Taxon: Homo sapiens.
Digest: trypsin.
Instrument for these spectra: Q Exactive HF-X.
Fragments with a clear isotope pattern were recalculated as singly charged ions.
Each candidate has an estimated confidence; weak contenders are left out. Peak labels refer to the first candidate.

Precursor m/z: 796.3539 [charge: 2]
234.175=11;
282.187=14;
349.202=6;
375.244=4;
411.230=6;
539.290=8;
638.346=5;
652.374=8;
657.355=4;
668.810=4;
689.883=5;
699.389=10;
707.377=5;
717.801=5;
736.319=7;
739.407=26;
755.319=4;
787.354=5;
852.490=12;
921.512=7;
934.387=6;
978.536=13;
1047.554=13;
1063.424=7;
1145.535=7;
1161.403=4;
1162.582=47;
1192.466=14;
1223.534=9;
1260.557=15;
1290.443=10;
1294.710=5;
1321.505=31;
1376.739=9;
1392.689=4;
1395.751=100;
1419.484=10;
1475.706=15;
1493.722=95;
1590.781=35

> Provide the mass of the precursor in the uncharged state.
Result 1590.693 Da; calc: (m/z − 1.00728) × 2.

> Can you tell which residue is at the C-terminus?
R, that is, arginine.

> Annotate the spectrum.
282.19 (y2 +TR[+6.0201]), 411.23 (y3 +E), 539.29 (y4 +Q), 652.37 (y5 +L), 739.41 (y6 +S), 852.49 (y7 +I), 234.18 (b2 +TK[+4.0251]), 349.20 (b3 +D), 921.51 (y8-H3PO4), 978.54 (y9-H3PO4), 1145.54 (y10-H3PO4), 1260.56 (y11-H3PO4), 1392.69 (y12-H3PO4), 787.35 (prec-H2O 2+)

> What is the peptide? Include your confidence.
TK[+4.0251]DS[+79.9663]GS[+79.9663]ISLQETR[+6.0201]
Confidence: secure

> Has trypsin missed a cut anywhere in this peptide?
No site was missed.